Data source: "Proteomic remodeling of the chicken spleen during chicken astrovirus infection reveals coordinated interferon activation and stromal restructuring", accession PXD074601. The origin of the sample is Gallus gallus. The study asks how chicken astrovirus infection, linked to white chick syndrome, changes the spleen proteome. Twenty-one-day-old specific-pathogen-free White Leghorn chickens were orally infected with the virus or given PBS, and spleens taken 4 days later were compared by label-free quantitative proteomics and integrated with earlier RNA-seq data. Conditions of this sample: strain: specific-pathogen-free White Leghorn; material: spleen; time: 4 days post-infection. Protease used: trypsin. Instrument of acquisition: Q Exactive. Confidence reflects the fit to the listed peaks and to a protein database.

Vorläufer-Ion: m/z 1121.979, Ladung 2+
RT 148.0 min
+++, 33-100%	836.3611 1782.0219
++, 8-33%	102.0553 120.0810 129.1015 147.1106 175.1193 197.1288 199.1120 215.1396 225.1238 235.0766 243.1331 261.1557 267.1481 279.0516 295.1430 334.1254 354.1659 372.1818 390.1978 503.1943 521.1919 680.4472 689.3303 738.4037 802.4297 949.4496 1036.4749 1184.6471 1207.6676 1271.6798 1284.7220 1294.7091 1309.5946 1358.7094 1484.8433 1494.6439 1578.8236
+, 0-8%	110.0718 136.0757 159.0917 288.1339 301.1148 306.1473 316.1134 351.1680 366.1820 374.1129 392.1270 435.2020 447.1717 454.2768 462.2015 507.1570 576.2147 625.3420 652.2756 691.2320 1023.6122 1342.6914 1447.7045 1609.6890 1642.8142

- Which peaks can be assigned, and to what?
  {"147.1106": "y1 +K", "261.1557": "y2 +N", "390.1978": "y3 +E", "652.2756": "y5 +C(+45.99)I", "836.3611": "y7 +PS", "949.4496": "y8 +L", "1036.4749": "y9 +S", "1309.5946": "y11 +WS", "1494.6439": "y13 +GQ", "1609.6890": "y14 +D", "243.1331": "b2 +EI", "372.1818": "b3 +E", "129.1015": "y1-H2O", "225.1238": "b2-H2O", "354.1659": "b3-H2O", "102.0553": "a1", "215.1396": "a2", "301.1148": "int DGQ", "392.1270": "int IEC(+45.99)", "447.1717": "int LPSC(+45.99)", "507.1570": "int EC(+45.99)LD", "576.2147": "int PSC(+45.99)IE", "159.0917": "Imm-W"}

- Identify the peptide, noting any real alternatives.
  1) EIEC(+45.99)LDGQWSSLPSC(+45.99)IENK (almost certain)

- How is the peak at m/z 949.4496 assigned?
  Assignment for m/z 949.4496: y8, i.e. the last 8 residues (LPSCIENK), charge 1+.